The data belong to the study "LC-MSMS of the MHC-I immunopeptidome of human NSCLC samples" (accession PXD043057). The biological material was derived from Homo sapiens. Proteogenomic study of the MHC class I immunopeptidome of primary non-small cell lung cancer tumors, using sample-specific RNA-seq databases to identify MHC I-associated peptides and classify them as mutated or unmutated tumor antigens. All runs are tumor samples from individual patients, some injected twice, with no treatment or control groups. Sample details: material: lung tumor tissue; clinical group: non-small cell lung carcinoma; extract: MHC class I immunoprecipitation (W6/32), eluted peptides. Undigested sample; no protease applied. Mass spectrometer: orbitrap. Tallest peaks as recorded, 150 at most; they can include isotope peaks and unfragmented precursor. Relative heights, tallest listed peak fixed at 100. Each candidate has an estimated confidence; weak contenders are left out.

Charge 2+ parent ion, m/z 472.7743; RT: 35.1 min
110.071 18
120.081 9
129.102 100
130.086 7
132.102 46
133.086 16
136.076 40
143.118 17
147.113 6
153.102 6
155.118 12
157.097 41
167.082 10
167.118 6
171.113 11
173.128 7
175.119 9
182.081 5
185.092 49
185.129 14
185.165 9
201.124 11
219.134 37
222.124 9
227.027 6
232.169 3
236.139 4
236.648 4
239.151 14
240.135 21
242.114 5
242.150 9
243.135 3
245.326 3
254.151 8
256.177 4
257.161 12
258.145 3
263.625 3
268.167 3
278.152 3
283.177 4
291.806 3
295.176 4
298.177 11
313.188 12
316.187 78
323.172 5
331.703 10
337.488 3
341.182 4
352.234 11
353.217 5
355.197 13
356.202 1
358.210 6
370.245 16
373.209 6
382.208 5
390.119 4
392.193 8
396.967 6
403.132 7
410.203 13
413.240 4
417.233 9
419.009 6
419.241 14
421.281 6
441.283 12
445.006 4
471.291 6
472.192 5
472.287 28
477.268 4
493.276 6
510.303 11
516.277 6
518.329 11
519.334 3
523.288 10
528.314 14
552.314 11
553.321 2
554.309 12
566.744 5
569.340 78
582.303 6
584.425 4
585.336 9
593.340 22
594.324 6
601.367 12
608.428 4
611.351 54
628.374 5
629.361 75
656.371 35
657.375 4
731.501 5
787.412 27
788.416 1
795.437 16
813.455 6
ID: KQIASTPSL
Confidence in the match: confident
Calculated monoisotopic mass: 943.5338 Da
Error: +0.2 ppm
Intensity explained: 35%
Cleavages seen: 7 of 8
Protein: Collagen alpha-1(XII) chain (COL12A1, Q99715)
Position in protein: 285-293
Protein's organism: Homo sapiens
Measured neutral mass: 943.534 Da
Residues whose order the peaks leave open: K1-Q2
Labelled peaks: 132.10 [y1+], 201.12 [y2-H2O+], 219.13 [y2+], 239.15 [b2-H2O+], 240.14 [b2-NH3+], 257.16 [b2+], 298.18 [y3-H2O+], 313.19 [int(QIA)], 316.19 [y3+], 352.23 [b3-H2O+], 353.22 [b3-NH3+], 355.20 [b7-NH3++], 370.25 [b3+], 373.21 [int(IAST)], 417.23 [y4+], 441.28 [b4+], 510.30 [b5-H2O+], 528.31 [b5+], 601.37 [a6+], 611.35 [b6-H2O+], 629.36 [b6+], 795.44 [b8-H2O+]